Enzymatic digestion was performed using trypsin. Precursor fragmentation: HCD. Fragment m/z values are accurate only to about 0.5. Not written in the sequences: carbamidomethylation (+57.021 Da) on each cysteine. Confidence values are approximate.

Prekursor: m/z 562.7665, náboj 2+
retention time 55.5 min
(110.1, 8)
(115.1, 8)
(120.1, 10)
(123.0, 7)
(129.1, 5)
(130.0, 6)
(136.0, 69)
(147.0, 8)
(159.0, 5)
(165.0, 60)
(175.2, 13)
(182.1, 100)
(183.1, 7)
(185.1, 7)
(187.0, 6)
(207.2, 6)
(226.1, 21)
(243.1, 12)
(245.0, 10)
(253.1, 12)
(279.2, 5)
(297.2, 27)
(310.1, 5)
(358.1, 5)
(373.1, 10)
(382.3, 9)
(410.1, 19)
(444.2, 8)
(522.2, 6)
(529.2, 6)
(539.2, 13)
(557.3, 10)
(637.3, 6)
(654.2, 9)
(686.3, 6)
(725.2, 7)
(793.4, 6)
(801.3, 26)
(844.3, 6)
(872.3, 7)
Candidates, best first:
1. FPQALEDAAY, secure
Formula: C52H73N11O17; Error: -0.1 ppm; Backbone bonds with an ion: 8 of 9; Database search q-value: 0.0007; Observed mass: 1123.518 Da; Specificity: one end was not made by the enzyme
Ion assignments: 136.0 Imm-Y; 165.0 y1-NH3; 182.1 y1; 245.0 b2; 253.1 y2; 373.1 b3; 444.2 b4; 529.2 a5; 539.2 b5-H2O; 557.3 b5; 686.3 b6; 801.3 b7; 844.3 a8; 872.3 b8